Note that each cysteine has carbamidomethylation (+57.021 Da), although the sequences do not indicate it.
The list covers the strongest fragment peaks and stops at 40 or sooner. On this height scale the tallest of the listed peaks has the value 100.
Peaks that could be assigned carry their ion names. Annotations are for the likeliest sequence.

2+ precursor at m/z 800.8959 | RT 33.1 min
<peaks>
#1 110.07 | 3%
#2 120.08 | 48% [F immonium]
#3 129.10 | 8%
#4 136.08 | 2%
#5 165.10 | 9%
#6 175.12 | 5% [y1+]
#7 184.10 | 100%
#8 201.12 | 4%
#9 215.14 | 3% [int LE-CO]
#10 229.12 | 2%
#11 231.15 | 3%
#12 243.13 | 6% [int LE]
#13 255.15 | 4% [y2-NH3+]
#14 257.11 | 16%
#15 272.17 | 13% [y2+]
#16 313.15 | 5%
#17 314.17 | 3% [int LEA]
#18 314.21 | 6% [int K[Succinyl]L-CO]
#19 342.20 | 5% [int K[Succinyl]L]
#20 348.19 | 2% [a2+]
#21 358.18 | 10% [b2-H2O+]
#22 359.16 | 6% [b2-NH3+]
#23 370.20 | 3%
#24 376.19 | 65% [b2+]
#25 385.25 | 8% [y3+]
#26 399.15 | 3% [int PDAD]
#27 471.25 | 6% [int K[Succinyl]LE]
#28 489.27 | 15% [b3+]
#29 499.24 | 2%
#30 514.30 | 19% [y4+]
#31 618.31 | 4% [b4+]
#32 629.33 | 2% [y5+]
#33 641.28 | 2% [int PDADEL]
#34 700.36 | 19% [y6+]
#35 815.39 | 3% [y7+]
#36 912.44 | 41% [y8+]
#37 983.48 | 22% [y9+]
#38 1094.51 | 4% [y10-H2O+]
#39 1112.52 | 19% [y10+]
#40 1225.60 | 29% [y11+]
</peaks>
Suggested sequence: FK[Succinyl]LEAPDADELPR [confident, 99%]
Mods: succinylation on K2; Chemical formula: C71H109N17O25; Precursor mass error: -0.5 ppm; Intensity explained: 70%; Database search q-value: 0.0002; From protein: Aconitate hydratase, mitochondrial (Aco2, Q99KI0); Observed mass: 1599.777 Da; Order not fixed by the main ion series: F1-K2

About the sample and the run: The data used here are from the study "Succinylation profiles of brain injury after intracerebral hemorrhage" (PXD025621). The sample material stems from Mus musculus. The sample: strain: C57BL/6; material: brain tissue; treatment: sham (saline injection); time: 3 days after surgery; extract: succinyllysine-enriched peptides. The digestion used trypsin. How were the spectra acquired? On Q Exactive HF, using HCD.